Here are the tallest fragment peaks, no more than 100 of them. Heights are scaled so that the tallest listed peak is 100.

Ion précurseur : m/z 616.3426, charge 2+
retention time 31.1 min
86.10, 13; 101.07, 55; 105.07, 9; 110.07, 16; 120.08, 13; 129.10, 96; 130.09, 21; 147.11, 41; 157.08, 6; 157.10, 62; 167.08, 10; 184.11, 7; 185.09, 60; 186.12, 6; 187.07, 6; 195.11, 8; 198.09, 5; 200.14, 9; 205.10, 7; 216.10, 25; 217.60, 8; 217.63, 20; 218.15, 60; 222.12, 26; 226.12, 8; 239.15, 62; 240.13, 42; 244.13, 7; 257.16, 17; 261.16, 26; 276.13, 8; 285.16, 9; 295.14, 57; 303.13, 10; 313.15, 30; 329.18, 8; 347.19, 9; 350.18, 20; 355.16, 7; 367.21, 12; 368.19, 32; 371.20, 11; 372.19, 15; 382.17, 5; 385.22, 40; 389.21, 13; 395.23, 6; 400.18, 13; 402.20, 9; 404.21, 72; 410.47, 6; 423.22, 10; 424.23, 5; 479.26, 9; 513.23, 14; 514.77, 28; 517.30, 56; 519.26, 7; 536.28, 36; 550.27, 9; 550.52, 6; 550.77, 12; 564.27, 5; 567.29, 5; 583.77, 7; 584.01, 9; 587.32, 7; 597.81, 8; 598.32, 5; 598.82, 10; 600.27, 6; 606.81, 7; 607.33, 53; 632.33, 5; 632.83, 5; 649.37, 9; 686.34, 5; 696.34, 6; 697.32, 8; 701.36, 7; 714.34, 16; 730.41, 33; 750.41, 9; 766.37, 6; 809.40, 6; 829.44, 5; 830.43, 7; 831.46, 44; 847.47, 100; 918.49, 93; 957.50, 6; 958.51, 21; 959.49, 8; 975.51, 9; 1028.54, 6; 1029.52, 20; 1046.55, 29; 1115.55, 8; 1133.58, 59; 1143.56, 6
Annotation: 86.10 -> imm. L/I | 101.07 -> a1 | 120.08 -> imm. F | 129.10 -> y1-H2O | 130.09 -> y1-NH3 | 147.11 -> y1 | 239.15 -> b2-H2O | 240.13 -> b2-NH3 | 244.13 -> y2-NH3 | 257.16 -> b2 | 261.16 -> y2 | 367.21 -> b3-H2O | 368.19 -> b3-NH3 | 371.20 -> y3-H2O | 372.19 -> y3-NH3 | 385.22 -> b3 | 389.21 -> y3 | 424.23 -> y7 2+ | 479.26 -> y8-H2O 2+ | 519.26 -> y4-NH3 | 536.28 -> y4 | 587.32 -> int PTIFQ | 607.33 -> precursor-H2O 2+ | 649.37 -> y5 | 750.41 -> y6 | 830.43 -> y7-NH3 | 847.47 -> y7 | 958.51 -> y8-NH3
Possible peptides:
- QKQPTIFQNK, probability 99%
Calculated mass: 1230.6721 Da | Mass error: -1.2 ppm | Explained intensity: 39% | Bonds covered: 8 of 9 | From protein: Small ribosomal subunit protein uS17 (Rps11, P62281) | Location: 11-20 | Protein's organism: Mus musculus | Neutral mass: 1230.671 Da | Peptide ends: one end was not made by the enzyme | Residues the ladder does not order: Q1-K2

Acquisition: In terms of species, the sample is from Mus musculus. The sample: strain: NRAS-mutated mouse melanoma cells; material: cultured melanoma cells; medium: HAM F-12 with 10% fetal bovine serum; extract: anti-ARAF immunoprecipitation, on-bead tryptic digest. The peptides come from proteins digested with trypsin. The fragmentation method was HCD, and the measurements were made on Q Exactive HF-X.